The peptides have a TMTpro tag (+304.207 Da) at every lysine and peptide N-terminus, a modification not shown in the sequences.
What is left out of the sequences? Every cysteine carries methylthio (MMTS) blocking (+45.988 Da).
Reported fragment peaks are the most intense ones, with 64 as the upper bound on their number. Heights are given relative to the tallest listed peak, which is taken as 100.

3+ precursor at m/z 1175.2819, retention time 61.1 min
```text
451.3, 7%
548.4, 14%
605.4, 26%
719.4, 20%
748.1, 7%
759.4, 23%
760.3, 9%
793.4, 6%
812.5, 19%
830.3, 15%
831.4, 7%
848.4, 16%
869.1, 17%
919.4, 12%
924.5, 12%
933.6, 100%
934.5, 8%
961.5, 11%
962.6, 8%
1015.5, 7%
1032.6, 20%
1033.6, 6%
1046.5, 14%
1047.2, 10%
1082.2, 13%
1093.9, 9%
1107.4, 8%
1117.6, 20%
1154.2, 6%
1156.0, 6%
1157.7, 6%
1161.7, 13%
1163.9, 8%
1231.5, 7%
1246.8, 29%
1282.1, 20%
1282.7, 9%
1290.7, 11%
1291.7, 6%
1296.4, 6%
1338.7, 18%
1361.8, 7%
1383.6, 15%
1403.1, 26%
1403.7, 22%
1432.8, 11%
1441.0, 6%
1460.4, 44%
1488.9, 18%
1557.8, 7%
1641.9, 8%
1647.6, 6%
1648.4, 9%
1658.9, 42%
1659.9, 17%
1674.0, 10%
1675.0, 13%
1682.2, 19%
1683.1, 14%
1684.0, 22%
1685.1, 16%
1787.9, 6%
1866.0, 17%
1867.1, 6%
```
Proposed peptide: THTDSSEKELEPEAAEEALENGPK [99%]
Modifications: only the fixed ones
Theoretical neutral mass: 3522.8147 Da
Explained intensity: 73%
Bonds covered: 19 of 23
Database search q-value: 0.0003
Protein: Golgi resident protein GCP60 (ACBD3, Q9H3P7)
Species: Homo sapiens
Order not fixed by the main ion series: T1-T3, P12-E13
Ions assigned:
451.3,y1
548.4,y2
605.4,y3
719.4,y4
748.1,b8²⁺
759.4,b4
760.3,b4 13C
812.5,b9²⁺
830.3,y13²⁺
848.4,y5
869.1,b10²⁺
933.6,b11²⁺ or b6
961.5,y6
962.6,y6 13C
1032.6,y7
1033.6,y7 13C
1046.5,b13²⁺
1082.2,b14²⁺
1117.6,b15²⁺
1161.7,y8
1231.5,y17²⁺
1246.8,b17²⁺
1282.1,b18²⁺
1290.7,y9
1291.7,y9 13C
1296.4,y18²⁺
1338.7,b19²⁺
1361.8,y10
1383.6,y20²⁺
1403.1,b20²⁺
1432.8,y11
1441.0,y21²⁺
1460.4,b21²⁺
1488.9,b22²⁺
1658.9,y13
1659.9,y13 13C
1787.9,y14
1866.0,b11
1867.1,b11 13C

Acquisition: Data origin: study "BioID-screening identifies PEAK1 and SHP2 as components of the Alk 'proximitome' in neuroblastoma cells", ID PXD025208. The sample comes from Homo sapiens. The sample: strain: neuroblastoma cell line expressing inducible ALK-BirA*; material: cells; extract: streptavidin pull-down of biotinylated proteins. Cleaved with trypsin. The spectra come from Orbitrap Fusion Lumos, and fragmentation was by CID. Low-resolution MS/MS; allow 0.5 m/z on fragment masses.